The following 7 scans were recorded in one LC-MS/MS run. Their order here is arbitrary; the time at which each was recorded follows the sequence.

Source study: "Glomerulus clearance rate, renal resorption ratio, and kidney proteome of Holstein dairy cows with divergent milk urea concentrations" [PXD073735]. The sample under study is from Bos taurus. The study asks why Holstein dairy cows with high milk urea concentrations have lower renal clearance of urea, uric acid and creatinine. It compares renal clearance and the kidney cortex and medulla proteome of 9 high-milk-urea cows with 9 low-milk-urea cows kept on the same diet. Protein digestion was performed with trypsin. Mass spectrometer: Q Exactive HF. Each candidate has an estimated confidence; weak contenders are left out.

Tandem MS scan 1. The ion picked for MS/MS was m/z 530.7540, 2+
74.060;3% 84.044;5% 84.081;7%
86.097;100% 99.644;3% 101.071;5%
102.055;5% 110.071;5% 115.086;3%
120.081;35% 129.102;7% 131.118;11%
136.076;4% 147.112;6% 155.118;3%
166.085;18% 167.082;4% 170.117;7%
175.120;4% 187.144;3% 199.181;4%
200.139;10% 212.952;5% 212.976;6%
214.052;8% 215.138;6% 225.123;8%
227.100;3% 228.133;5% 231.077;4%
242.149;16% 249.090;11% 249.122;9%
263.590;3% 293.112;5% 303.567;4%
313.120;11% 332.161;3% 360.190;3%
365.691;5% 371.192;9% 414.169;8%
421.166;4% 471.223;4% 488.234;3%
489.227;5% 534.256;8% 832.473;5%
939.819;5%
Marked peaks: 166.085 y1 +F, 313.120 y2 +M(+15.99), 414.169 y3 +T, 242.149 b2 +LQ, 371.192 b3 +E, 534.256 b4 +Y, 249.122 y2-CH4SO, 225.123 b2-NH3, 187.144 internal IT-CO, 215.138 internal IT, 231.077 internal TM(+15.99)-H2O, 249.090 internal TM(+15.99), 293.112 internal EY, 74.060 immonium T, 84.044 immonium E-H2O, 86.097 immonium L/I, 101.071 immonium Q, 102.055 immonium E, 120.081 immonium F, 136.076 immonium Y
Likeliest peptide: LQEYITM(+15.99)F
Confidence: 99%
Recorded at 68.9 min

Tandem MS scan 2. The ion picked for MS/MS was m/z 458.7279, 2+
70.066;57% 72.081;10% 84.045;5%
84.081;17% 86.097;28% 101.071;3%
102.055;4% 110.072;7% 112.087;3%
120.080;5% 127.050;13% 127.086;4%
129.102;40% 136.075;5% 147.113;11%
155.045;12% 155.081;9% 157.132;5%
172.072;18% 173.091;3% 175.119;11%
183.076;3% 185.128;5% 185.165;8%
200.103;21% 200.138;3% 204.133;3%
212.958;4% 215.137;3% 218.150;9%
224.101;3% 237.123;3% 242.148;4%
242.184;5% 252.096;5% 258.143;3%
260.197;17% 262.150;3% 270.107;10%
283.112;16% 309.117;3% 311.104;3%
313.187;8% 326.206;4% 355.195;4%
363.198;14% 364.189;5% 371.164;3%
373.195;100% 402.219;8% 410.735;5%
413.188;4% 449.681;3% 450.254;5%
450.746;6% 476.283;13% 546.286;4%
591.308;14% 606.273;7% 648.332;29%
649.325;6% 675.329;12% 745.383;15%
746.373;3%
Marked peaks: 175.119 y1 +R, 262.150 y2 +S, 363.198 y3 +T, 476.283 y4 +I, 591.308 y5 +N(+0.98), 648.332 y6 +G, 745.383 y7 +P, 373.195 y7++, 172.072 b2 +GN, 364.189 y7-H2O++, 155.045 b2-NH3, 252.096 b3-NH3, 309.117 b4-NH3, 127.086 internal PG-CO, 155.081 internal PG, 215.137 internal IT, 270.107 internal PGN(+0.98), 70.066 immonium P, 86.097 immonium L/I, 112.087 immonium R-NH3
Likeliest peptide: GNPGN(+0.98)ITSR
Confidence: 99%
Recorded at 19.7 min

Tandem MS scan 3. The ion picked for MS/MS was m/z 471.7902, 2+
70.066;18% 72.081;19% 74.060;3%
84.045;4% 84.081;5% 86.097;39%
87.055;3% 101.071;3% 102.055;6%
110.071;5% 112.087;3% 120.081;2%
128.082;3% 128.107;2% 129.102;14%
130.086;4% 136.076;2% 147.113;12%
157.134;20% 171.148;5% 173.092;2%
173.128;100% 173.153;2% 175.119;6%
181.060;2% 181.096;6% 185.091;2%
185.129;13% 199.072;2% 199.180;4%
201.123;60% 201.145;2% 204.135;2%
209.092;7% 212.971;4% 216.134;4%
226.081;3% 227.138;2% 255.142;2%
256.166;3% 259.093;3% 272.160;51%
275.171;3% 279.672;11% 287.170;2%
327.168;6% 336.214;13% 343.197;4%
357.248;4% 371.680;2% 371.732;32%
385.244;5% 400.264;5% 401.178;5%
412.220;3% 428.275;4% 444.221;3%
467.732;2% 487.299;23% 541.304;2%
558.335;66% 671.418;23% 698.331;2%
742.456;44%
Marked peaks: 175.119 y1 +R, 400.264 y3 +KP, 487.299 y4 +S, 558.335 y5 +A, 279.672 y5++, 742.456 y7 +AI, 371.732 y7++, 428.275 y8++ +I, 201.123 b2 +SI, 272.160 b3 +A, 385.244 b4 +I, 671.418 b7 +ASK, 255.142 y2-NH3, 541.304 y5-NH3, 173.128 a2, 357.248 a4, 157.134 internal IA-CO, 185.129 internal IA, 216.134 internal SK, 256.166 internal AIA, 287.170 internal ASK, 343.197 internal AIAS, 70.066 immonium P, 84.081 immonium K-NH3, 86.097 immonium L/I, 112.087 immonium R-NH3
Likeliest peptide: SIAIASKPR
Confidence: 99%
Recorded at 28.9 min

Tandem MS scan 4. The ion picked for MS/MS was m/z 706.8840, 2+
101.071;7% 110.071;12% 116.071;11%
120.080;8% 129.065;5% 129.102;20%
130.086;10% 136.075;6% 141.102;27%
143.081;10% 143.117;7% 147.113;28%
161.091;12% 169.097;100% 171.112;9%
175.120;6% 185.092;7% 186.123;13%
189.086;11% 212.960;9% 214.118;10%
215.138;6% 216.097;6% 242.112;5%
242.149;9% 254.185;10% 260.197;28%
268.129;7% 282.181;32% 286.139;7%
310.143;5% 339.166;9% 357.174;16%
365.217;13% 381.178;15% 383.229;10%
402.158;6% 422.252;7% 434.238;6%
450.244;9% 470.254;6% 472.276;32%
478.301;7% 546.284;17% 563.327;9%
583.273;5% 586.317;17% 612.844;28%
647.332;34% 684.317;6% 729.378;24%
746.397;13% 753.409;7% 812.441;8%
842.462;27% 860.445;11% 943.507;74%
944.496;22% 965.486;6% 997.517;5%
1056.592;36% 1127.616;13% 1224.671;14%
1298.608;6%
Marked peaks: 147.113 y1 +K, 260.197 y2 +I, 472.276 y4 +PD, 586.317 y5 +N, 729.378 y6 +E(+14.02), 842.462 y7 +L, 943.507 y8 +T, 1056.592 y9 +I, 1224.671 y11 +PA, 612.844 y11++, 189.086 b2 +ST, 286.139 b3 +P, 357.174 b4 +A, 129.102 y1-H2O, 130.086 y1-NH3, 268.129 b3-H2O, 339.166 b4-H2O, 161.091 a2, 141.102 internal PA-CO, 169.097 internal PA, 215.138 internal IT, 282.181 internal PAI, 383.229 internal TPAI
Likeliest peptide: STPAITLE(+14.02)NPDIK
Confidence: 90%
Recorded at 62.6 min

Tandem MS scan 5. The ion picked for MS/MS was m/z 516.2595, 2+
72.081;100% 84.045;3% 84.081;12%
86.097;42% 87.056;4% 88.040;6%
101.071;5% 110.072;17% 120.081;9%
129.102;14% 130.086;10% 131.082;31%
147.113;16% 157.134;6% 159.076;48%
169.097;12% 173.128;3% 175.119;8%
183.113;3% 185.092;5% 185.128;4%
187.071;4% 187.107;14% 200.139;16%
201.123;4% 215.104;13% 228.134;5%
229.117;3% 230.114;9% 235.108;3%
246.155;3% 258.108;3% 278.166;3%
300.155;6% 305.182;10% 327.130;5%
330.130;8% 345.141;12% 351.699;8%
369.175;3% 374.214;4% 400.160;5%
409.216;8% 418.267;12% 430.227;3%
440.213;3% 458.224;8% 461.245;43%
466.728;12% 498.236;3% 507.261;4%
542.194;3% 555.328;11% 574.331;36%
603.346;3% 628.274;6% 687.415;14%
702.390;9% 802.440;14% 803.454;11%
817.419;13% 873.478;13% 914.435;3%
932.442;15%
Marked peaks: 147.113 y1 +K, 305.182 y3 +GT, 418.267 y4 +L, 555.328 y5 +H, 278.166 y5++, 702.390 y6 +F, 351.699 y6++, 817.419 y7 +D, 409.216 y7++, 932.442 y8 +D, 466.728 y8++, 215.104 b2 +VD, 330.130 b3 +D, 129.102 y1-H2O, 130.086 y1-NH3, 201.123 y4-NH3++, 914.435 y8-H2O, 187.107 a2, 507.261 prec-H2O++, 131.082 internal GT-CO, 159.076 internal GT, 400.160 internal DFH, 72.081 immonium V, 84.081 immonium K-NH3, 86.097 immonium L/I, 88.040 immonium D, 110.072 immonium H, 120.081 immonium F
Likeliest peptide: VDDFHLGTK
Confidence: 99%
Recorded at 44.6 min

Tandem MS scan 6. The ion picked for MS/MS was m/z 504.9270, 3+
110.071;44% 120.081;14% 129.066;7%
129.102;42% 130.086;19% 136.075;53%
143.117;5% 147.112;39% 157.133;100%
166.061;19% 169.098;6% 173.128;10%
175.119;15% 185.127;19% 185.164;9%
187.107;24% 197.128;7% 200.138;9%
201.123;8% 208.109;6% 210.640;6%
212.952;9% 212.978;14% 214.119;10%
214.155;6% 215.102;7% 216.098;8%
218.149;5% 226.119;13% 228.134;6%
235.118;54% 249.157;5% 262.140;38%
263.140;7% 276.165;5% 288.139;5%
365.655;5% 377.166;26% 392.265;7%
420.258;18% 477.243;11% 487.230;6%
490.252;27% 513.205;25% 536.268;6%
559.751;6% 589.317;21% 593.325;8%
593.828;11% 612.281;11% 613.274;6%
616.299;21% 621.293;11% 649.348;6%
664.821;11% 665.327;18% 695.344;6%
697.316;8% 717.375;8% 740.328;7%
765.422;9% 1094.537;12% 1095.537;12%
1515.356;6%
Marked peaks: 147.112 y1 +K, 262.140 y2 +D, 377.166 y3 +D, 490.252 y4 +I, 589.317 y5 +V, 717.375 y6 +Q, 1094.537 y9 +YDV, 616.299 y10++ +H, 664.821 y11++ +P, 185.127 b2 +AI, 129.102 y1-H2O, 130.086 y1-NH3, 157.133 a2, 187.107 internal DV-CO, 200.138 internal VQ-CO, 215.102 internal DV, 228.134 internal VQ, 235.118 internal PH, 513.205 internal PHYD, 110.071 immonium H, 136.075 immonium Y, 665.327 y11++ 13C, 1095.537 y9 13C
Likeliest peptide: AIPHYDVQVIDDK
Confidence: 99%
Recorded at 53.8 min

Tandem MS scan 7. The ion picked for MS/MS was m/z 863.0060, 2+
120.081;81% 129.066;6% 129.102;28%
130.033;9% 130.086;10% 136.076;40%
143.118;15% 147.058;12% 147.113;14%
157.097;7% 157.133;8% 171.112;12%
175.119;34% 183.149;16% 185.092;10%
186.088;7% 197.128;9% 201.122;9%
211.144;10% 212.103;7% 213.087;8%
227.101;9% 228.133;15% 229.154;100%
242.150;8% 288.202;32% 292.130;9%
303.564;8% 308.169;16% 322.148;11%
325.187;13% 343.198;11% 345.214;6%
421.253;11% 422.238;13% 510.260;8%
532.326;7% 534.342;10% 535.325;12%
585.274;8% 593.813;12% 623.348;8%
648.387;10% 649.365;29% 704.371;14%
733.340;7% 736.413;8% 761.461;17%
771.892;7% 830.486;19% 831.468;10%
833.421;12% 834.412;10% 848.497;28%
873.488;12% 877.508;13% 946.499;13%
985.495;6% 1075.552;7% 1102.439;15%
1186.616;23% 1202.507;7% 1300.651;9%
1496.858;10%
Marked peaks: 229.154 y2 +PL, 343.198 y3 +N, 877.508 y8, 171.112 b2 +VA, 308.169 b3 +H, 421.253 b4 +I, 534.342 b5 +L, 648.387 b6 +N, 761.461 b7 +L, 848.497 b8 +S, 1496.858 b14, 211.144 y2-H2O, 325.187 y3-H2O, 830.486 b8-H2O, 831.468 b8-NH3, 143.118 a2, 422.238 internal PPLN, 535.325 internal PPLNL, 649.365 internal PPLNLN
Likeliest peptide: VAHILNLSPPLNLNPL
Confidence: 99%
Recorded at 87.7 min